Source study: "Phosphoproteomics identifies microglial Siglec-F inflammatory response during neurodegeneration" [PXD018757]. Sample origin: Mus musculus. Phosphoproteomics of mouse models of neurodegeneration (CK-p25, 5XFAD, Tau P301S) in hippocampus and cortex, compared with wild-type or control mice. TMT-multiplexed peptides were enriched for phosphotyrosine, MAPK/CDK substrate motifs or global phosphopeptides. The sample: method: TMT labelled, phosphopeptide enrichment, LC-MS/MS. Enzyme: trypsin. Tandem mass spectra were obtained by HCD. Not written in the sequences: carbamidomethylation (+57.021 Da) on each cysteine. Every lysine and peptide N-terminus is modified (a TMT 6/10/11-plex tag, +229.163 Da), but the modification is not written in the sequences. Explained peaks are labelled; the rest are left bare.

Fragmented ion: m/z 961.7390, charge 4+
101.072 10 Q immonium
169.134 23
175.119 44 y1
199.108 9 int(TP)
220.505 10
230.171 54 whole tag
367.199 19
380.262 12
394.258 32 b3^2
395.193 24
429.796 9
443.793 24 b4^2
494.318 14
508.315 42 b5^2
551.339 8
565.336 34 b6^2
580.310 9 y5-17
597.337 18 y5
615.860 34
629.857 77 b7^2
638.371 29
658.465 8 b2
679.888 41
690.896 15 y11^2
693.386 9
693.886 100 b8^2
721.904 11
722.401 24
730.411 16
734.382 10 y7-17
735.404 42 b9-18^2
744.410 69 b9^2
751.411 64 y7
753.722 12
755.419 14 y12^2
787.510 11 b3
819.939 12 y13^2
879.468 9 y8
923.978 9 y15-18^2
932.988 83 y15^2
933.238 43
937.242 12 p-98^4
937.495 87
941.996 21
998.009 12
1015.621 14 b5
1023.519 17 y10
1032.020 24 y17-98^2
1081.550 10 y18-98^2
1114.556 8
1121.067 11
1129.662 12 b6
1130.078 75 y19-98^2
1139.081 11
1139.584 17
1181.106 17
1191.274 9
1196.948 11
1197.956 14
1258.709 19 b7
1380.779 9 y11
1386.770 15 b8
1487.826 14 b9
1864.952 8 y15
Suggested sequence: AKEVENEQTPVS[+79.9663]EPEEEKGSQPGPPVER
Confidence in the match: secure, 99%
Close rivals: none
Modifications: phosphorylation on S12 | Elemental formula: C153[13C]12H267N39[15N]3O60P | Theoretical neutral mass: 3842.9184 Da | Mass error: +2.2 ppm | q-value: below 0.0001 | Protein: Band 4.1-like protein 2 (Epb41l2, O70318) | Organism: Mus musculus | Observed mass: 3842.927 Da